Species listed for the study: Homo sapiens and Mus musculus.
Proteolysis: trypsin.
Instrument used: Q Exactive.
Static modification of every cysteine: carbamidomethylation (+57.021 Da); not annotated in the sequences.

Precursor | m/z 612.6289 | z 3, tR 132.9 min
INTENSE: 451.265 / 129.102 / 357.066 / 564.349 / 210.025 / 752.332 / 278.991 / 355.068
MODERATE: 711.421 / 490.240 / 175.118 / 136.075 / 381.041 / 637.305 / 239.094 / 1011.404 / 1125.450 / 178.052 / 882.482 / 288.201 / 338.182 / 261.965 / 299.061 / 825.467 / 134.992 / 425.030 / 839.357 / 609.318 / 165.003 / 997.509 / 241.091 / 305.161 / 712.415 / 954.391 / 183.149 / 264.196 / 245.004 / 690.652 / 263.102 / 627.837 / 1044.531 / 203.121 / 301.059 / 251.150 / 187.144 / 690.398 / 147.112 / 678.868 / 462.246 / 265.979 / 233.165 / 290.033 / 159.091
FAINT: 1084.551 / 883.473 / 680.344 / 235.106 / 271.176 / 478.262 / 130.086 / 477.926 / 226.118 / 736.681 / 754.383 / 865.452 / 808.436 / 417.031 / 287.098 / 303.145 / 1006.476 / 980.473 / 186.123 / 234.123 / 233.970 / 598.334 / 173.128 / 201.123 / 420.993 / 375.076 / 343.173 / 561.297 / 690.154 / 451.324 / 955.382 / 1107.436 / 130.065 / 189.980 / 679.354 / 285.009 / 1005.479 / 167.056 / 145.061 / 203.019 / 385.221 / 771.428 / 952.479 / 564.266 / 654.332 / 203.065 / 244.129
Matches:
1) GREFFDSN(+0.98)GNFLYRI (very strong)
Modifications: deamidation on N8
Elemental formula: C84H118N22O25
Monoisotopic mass: 1834.8638 Da
Precursor error: +0.6 ppm
Explained intensity: 35%
Backbone bonds with an ion: 11 of 14
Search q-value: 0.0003
Protein: Neugrin (NGRN, Q9NPE2)
Residues: 277-291
Taxon: Homo sapiens
Observed mass: 1834.865 Da
Order taken from the database: G1-E3, R14-I15
Annotation:
451.265 y3
564.349 y4
752.332 b6
711.421 y5
490.240 b4
136.075 imm. Y
637.305 b5
1011.404 b9
1125.450 b10
882.482 y7
288.201 y2
825.467 y6
839.357 b7
997.509 y8
954.391 b8
462.246 a4
1084.551 y9
271.176 y2-17
865.452 y7-17
808.436 y6-17
287.098 internal N(+0.98)GN
980.473 y8-17
343.173 b3
1107.436 b10-18